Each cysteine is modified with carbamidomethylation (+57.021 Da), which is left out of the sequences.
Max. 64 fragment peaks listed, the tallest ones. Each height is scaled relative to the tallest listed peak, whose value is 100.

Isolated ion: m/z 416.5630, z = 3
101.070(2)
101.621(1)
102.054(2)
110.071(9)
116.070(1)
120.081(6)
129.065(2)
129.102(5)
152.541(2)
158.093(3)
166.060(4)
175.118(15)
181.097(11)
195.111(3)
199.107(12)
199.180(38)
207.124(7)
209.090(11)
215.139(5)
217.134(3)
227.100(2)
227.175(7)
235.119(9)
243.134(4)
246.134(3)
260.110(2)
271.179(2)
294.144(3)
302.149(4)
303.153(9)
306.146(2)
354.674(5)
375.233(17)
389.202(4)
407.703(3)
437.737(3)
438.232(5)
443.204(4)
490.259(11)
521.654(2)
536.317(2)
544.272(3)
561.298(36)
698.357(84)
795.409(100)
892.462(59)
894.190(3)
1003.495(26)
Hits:
  LIEPPHADSLR, 0.99
Mods: none | Chemical formula: C55H90N16O17 | Precursor mass error: +0.1 ppm | Backbone bonds with an ion: 8 of 10 | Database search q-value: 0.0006 | Neutral mass: 1246.667 Da
Peak identities:
mz,ion
795.409,y7
698.357,y6
892.462,y8
199.180,a2
561.298,y5
1003.495,y9-H2O
375.233,y3
175.118,y1
199.107,internal-EP-CO
209.090,internal-EP-H2O
490.259,y4
235.119,internal-PH
110.071,H immonium
207.124,internal-PH-CO
227.175,b2
215.139,internal-IE-CO
389.202,y7-H2O 2+
243.134,internal-IE
195.111,internal-PP
544.272,y5-NH3
158.093,y1-NH3
271.179,y2-NH3
227.100,internal-EP
102.054,E immonium

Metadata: The sample was digested using trypsin. MS used: Orbitrap Fusion Lumos.